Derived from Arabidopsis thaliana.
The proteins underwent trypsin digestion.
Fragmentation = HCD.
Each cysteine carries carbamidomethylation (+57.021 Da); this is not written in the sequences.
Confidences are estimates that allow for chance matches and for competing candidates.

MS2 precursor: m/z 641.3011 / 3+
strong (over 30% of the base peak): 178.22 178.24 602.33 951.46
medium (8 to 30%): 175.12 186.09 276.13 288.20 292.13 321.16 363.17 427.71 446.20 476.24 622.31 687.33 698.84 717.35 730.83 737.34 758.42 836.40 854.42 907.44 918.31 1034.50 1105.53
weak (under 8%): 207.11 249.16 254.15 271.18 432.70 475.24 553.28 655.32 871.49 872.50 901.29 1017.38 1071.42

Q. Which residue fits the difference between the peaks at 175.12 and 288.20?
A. Difference 113.08, in line with leucine or isoleucine (L/I) (residue mass 113.08).

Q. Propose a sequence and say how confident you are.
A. GGAYLSGFAM[+15.9949]PHDGAGEIR
Estimated confidence: 99%
Next best: none

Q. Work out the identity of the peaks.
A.
y1 175.12
y2 288.20
y6 602.33
y7 717.35
y8++ 427.71
y9 951.46
y9++ 476.24
y14++ 730.83
b3 186.09
y2-NH3 271.18
y8-H2O 836.40
y10-CH4SO 1034.50
y14-CH4SO++ 698.84
internal GFA 276.13
internal GAY 292.13
internal SGFA 363.17

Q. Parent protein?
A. (thale cress) hypothetical protein (AT9943_LOCUS15222, A0A7G2EZJ7), residues 285 to 303; the same sequence is also encoded elsewhere (other genes: 5).

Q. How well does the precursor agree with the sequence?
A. The computed m/z is 641.3002; the error is therefore +1.4 ppm.

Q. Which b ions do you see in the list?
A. b3.